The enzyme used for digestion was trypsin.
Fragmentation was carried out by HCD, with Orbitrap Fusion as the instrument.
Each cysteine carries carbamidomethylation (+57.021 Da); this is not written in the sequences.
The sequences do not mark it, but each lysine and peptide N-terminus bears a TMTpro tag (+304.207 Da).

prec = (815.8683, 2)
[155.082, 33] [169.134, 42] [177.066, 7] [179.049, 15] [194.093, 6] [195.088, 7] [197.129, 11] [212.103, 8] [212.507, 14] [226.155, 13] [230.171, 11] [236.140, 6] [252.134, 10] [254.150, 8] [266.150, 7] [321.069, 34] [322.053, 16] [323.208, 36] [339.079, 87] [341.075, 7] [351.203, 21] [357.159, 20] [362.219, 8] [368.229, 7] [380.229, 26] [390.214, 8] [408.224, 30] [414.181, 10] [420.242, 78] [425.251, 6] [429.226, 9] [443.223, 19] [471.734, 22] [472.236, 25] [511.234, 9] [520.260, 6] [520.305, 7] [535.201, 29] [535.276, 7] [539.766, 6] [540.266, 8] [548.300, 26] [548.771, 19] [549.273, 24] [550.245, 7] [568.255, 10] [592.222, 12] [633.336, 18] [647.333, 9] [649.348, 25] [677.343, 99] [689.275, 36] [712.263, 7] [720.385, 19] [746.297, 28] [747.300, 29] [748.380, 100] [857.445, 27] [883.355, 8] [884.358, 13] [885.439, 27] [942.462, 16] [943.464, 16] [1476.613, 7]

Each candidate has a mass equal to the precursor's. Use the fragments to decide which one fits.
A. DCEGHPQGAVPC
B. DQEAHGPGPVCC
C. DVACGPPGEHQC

DQEAHGPGPVCC, listed as B.

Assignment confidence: very strong, 99%
Marked peaks: 179.05 -> y1, 339.08 -> y2, 535.20 -> y4, 592.22 -> y5, 689.28 -> y6, 746.30 -> y7, 883.36 -> y8, 420.24 -> b1, 548.30 -> b2, 677.34 -> b3, 748.38 -> b4, 885.44 -> b5, 942.46 -> b6, 471.73 -> b6++, 520.26 -> b7++, 548.77 -> b8++, 321.07 -> y2-H2O, 539.77 -> b8-H2O++, 520.31 -> a2, 649.35 -> a3, 720.39 -> a4, 857.45 -> a5, 155.08 -> internal GP, 169.13 -> internal PV-CO, 195.09 -> internal HG, 197.13 -> internal PV, 212.10 -> internal GPG, 252.13 -> internal PGP, 254.15 -> internal GPV, 351.20 -> internal PGPV, 357.16 -> internal PVC, 414.18 -> internal GPVC, 511.23 -> internal PGPVC, 472.24 -> b6++ isotope, 540.27 -> b8-H2O++ isotope, 549.27 -> b8++ isotope, 943.46 -> b6 isotope